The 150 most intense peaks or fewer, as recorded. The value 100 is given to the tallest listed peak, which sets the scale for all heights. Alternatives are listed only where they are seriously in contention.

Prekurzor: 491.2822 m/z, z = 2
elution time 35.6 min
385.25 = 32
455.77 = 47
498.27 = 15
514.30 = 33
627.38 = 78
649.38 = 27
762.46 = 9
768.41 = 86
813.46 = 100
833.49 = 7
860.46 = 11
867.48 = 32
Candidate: APWLEPLR
Posterior probability: 0.99
Chemical formula: C47H72N12O11
Calculated mass: 980.5444 Da
Intensity explained: 61%
Bond coverage: 5 of 7
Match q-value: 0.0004
Protein match: Photosystem II CP43 reaction center protein (psbC, P56778)
Location: 363-370
Order not fixed by the main ion series: P6-R8
Fragment ions:
| m/z | ion |
|---|---|
| 385.25 | y3 |
| 455.77 | y7++ |
| 514.30 | y4 |
| 627.38 | y5 |
| 813.46 | y6 |

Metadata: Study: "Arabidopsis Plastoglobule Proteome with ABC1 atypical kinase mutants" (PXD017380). This one is from Arabidopsis thaliana. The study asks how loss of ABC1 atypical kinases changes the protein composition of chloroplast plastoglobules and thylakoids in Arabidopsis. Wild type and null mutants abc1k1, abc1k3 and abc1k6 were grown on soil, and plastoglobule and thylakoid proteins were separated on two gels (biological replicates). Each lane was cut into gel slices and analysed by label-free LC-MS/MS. Sample details: strain: Col-0; time: 2.5 weeks growth; medium: soil, 16 hour photoperiod. Proteins were digested with trypsin. The mass spectrometer was Q Exactive.